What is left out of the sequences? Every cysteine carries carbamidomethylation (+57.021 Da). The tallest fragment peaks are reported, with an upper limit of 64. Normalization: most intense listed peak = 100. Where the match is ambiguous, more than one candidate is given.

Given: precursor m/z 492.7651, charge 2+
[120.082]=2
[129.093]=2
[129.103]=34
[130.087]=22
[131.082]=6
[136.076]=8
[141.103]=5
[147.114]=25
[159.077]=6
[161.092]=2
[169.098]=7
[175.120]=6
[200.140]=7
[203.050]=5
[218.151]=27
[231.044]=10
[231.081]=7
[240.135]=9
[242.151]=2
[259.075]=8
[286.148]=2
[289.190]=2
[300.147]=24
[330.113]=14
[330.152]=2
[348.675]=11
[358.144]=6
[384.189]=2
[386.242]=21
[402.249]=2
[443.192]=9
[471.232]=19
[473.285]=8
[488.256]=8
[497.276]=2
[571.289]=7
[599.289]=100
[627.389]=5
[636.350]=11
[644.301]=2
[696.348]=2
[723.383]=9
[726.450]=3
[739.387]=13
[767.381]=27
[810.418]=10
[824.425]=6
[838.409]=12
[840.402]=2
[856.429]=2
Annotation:
147.11: y1 +K
218.15: y2 +A
289.19: y3 +A
386.24: y4 +P
627.39: y6 +LQ
726.45: y7 +V
259.08: b2 +M[+15.9949]E[-18.0106]
358.14: b3 +V
471.23: b4 +L
599.29: b5 +Q
696.35: b6 +P
767.38: b7 +A
838.41: b8 +A
129.10: y1-H2O
130.09: y1-NH3
200.14: y2-H2O
497.28: y5-NH3
231.08: a2
330.15: a3
739.39: a7
810.42: a8
141.10: int PA-CO
169.10: int PA
240.14: int PAA
242.15: int LQ
Peptide call: M[+15.9949]E[-18.0106]VLQPAAK
Assignment confidence: strong
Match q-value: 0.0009

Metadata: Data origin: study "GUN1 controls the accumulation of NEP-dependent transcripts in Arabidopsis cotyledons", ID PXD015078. Sample species: Arabidopsis thaliana. Conditions of this sample: strain: Col-0; genotype: wild type; material: seedlings (cotyledons); treatment: none (no lincomycin); time: 6 days after sowing; extract: soluble protein fraction. Digestion enzyme: trypsin. Instrument of acquisition: Q Exactive.